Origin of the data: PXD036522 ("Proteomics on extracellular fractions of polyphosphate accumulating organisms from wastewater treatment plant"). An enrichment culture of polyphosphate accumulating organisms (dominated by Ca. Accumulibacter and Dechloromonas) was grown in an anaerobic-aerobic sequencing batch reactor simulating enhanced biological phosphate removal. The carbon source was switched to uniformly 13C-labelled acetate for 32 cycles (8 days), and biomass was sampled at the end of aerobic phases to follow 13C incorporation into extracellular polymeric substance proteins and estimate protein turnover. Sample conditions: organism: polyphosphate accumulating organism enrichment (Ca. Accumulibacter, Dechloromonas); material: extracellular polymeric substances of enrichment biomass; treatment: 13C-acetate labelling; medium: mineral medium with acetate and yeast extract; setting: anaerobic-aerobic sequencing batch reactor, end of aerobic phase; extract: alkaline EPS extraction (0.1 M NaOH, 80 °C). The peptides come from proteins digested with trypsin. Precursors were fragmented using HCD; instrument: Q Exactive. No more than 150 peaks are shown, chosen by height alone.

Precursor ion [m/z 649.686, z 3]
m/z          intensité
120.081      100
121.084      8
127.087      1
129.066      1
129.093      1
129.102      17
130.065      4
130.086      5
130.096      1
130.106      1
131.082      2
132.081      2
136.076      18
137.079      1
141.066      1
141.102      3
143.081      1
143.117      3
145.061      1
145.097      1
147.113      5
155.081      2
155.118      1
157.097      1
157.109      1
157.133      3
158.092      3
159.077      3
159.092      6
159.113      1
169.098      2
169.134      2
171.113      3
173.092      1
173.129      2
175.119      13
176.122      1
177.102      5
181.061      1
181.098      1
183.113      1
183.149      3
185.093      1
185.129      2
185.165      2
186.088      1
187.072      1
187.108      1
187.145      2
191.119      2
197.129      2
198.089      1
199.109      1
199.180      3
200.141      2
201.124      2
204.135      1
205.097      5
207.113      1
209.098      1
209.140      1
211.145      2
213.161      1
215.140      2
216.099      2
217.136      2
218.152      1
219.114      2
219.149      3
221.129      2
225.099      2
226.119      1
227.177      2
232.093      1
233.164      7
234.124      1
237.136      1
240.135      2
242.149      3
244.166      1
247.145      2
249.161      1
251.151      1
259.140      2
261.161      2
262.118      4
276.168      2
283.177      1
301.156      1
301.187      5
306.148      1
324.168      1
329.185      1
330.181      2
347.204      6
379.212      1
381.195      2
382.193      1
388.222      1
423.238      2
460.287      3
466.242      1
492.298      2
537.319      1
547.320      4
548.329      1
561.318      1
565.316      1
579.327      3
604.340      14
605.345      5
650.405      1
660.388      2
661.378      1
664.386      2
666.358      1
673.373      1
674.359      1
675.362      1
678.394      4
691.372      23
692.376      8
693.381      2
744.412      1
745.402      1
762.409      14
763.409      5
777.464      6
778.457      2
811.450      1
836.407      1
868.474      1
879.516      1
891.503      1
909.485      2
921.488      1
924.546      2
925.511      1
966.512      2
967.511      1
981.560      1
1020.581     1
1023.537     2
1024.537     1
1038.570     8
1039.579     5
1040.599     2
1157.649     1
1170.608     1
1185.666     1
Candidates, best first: {"IGAIHSVVFGGFASGSLATR": "very strong"}
Modified residues: none
Chemical formula: C88H139N25O25
Monoisotopic mass: 1946.0374 Da
Share of listed intensity explained: 68%
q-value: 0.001
Observed mass: 1946.036 Da
Peak annotations: 120.081 (imm(F)), 121.084 (imm(F)+i), 129.066 (int(GA)), 131.082 (int(AS-CO)), 141.066 (int(AS-H2O)), 143.117 (a2), 145.061 (int(SG)), 145.097 (int(AT-CO)), 155.081 (int(AT-H2O)), 157.109 (y1-H2O), 157.133 (int(AI-CO)), 158.092 (y1-NH3), 159.077 (int(AS)), 159.113 (int(SV-CO)), 169.098 (int(SV-H2O)), 171.113 (b2), 173.092 (int(AT)), 173.129 (int(SL-CO)), 175.119 (y1), 176.122 (y1+i), 177.102 (int(FG-CO)), 183.113 (int(SL-H2O)), 185.129 (int(AI)), 187.108 (int(SV)), 191.119 (int(FA-CO)), 198.089 (int(ASG-H2O)), 201.124 (int(SL)), 205.097 (int(FG)), 216.099 (int(ASG)), 219.114 (int(FA)), 219.149 (int(VF-CO)), 225.099 (int(HS)), 232.093 (int(SGS)), 242.149 (b3), 247.145 (int(VF)), 251.151 (int(IH)), 259.140 (y2-NH3), 262.118 (int(FGG)), 276.168 (y2), 306.148 (int(FAS)), 324.168 (int(HSV)), 329.185 (int(GSLA)), 330.181 (y3-NH3), 347.204 (y3), 379.212 (int(GAIH)), 423.238 (int(HSVV)), 460.287 (y4), 492.298 (b5), 547.320 (y5), 561.318 (b6-H2O), 579.327 (b6), 604.340 (y6), 605.345 (y6+i), 660.388 (b7-H2O), 673.373 (y7-H2O), 674.359 (y7-NH3), 678.394 (b7), 691.372 (y7), 692.376 (y7+i), 693.381 (y7+2i), 744.412 (y8-H2O), 762.409 (y8), 763.409 (y8+i), 777.464 (b8), 909.485 (y9), 924.546 (b9), 966.512 (y10), 967.511 (y10+i), 981.560 (b10), 1020.581 (b11-H2O), 1023.537 (y11), 1024.537 (y11+i), 1038.570 (b11), 1039.579 (b11+i), 1157.649 (a12), 1170.608 (y12), 1185.666 (b12)